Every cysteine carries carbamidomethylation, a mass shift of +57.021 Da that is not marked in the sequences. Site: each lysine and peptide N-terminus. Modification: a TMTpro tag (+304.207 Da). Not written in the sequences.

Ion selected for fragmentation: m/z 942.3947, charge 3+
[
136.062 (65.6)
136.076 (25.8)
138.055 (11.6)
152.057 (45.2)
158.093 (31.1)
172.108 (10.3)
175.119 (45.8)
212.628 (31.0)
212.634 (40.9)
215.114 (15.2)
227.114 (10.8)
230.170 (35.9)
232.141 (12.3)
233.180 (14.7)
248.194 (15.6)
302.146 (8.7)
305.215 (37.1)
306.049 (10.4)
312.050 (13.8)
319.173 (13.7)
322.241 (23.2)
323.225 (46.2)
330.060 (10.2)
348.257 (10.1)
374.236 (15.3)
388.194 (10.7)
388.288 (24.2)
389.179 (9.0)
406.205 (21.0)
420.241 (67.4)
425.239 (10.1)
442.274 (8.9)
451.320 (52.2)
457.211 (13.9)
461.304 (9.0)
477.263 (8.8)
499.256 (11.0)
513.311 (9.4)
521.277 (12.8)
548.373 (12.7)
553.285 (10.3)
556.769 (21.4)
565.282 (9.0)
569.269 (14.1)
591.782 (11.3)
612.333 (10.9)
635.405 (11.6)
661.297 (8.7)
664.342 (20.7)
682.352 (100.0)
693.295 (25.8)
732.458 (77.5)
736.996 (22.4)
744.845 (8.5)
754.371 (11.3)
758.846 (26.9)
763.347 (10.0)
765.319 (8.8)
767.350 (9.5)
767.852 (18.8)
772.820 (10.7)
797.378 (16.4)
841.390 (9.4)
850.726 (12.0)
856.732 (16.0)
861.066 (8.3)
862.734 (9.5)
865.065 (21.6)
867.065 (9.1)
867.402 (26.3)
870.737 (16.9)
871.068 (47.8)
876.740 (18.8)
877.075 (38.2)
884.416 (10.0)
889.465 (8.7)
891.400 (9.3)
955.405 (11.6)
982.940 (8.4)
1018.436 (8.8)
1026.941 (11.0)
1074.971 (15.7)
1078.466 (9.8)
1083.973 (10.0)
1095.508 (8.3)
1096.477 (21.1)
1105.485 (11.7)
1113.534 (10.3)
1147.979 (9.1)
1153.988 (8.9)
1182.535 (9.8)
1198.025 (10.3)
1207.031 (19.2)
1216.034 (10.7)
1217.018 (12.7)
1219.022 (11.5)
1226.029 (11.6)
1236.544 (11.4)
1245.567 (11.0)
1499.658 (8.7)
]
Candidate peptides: {"DGYGGSRDS[Phospho]YSS[Phospho]SRSDLYSSGR at M+2": 0.15, "DGYGGSRDS[Phospho]YSSS[Phospho]RSDLYSSGR at M+2": 0.15, "DGYGGSRDS[Phospho]YSSSRS[Phospho]DLYSSGR at M+2": 0.10, "DGYGGSRDSYS[Phospho]S[Phospho]SRSDLYSSGR at M+2": 0.10}
Ion assignments for the leading candidate:
immonium Y	136.076
y1-NH3+	158.093
y1+	175.119
y2-NH3+	215.114
y2+	232.141
y3-NH3+	302.146
whole tag	305.215
y3+	319.173
y4-H2O+	388.194
y4-NH3+	389.179
y4+	406.205
b1+	420.241
b2+	477.263
b7++	499.256
b8++	556.769
y5+	569.269
a3+	612.333
y6-H2O+	664.342
y6+	682.352
b5+	754.371
b11++	765.319
y13++	772.820
y7+	797.378
y8+	884.416
b8-NH3+	1095.508

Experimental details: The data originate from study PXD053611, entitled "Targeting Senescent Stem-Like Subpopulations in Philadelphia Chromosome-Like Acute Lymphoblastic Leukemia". Species: Mus musculus. The sample: run type: fraction series; material: leukemia cells from xenograft; health: CRLF2-rearranged Ph-like B-cell acute lymphoblastic leukemia; treatment: ruxolitinib in vivo; extract: TiO2 phosphopeptide enrichment; mixed channels: ruxolitinib 0, 3, 7, 28, 56 days in two xenograft models; fraction: 11. Protease: trypsin. Spectra were recorded on Q Exactive HF using HCD fragmentation.